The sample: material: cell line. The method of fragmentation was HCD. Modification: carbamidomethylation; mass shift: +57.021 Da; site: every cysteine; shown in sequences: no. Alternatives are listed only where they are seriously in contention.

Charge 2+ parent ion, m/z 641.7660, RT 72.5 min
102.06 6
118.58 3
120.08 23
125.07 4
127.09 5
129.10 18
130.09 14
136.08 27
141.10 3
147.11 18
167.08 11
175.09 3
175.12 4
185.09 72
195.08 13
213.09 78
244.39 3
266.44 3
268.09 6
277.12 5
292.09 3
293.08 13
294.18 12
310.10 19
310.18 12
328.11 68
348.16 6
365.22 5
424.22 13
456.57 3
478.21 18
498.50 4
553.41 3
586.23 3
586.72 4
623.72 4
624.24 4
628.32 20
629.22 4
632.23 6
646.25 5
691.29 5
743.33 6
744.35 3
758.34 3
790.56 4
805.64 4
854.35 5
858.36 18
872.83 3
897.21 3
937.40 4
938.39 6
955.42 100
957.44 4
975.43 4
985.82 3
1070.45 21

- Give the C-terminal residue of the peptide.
  That is lysine (K).

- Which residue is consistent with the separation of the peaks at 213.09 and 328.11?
  A residue mass of 115.03, that of aspartate (D), matches the observed gap of 115.02.

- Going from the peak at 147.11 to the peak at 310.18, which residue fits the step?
  The step is 163.07; tyrosine (Y) has residue mass 163.06 and matches it.

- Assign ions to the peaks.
  y1+ +K	147.11
y2+ +Y	310.18
y3+ +N	424.22
y5+ +GF	628.32
y6+ +D	743.33
y7+ +D	858.36
y8+ +P	955.42
y8++	478.21
y9+ +D	1070.45
b2+ +DP	213.09
b3+ +D	328.11
y1-H2O+	129.10
y1-NH3+	130.09
y8-H2O+	937.40
y8-NH3+	938.39
b2-H2O+	195.08
b3-H2O+	310.10
a2+	185.09
internal-PDDGFN	646.25
imm. F	120.08
imm. Y	136.08

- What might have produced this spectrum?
  DPDPDDGFNYK
ID confidence: 0.99

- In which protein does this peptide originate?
  Calumenin (CALU, O43852), residues 140 to 150.

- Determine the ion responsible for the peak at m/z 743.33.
  That peak, m/z 743.33, is y6+: the last 6 residues (DGFNYK), charge 1+.

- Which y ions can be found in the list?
  y1, y2, y3, y5, y6, y7, y8 and y9.

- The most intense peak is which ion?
  The peak at m/z 955.42 is the ion y8+, which here means the last 8 residues (PDDGFNYK), charge 1+.